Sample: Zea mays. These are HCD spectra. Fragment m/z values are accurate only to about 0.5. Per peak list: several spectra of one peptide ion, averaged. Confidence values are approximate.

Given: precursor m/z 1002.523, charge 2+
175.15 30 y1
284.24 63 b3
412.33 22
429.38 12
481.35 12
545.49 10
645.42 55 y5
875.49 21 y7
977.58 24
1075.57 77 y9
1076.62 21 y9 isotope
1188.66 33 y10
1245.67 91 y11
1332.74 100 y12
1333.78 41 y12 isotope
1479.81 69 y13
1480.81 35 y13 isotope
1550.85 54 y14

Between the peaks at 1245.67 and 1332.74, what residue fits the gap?
The step is 87.07; serine (S) has residue mass 87.03 and matches it.

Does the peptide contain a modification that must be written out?
No modification to report.

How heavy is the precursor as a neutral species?
2003.031 Da [(m/z − 1.00728) × 2].

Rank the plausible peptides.
#1 IVAVAAFSGLVTDDDINQR (99%)

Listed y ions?
y1, y5, y7, y9, y10, y11, y12, y13 and y14.

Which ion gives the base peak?
The identity of the m/z 1332.74 peak is y12: the last 12 residues (SGLVTDDDINQR), charge 1+.

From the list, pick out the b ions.
b3.

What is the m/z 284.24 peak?
You are looking at b3 at m/z 284.24, which corresponds to the first 3 residues (IVA), charge 1+.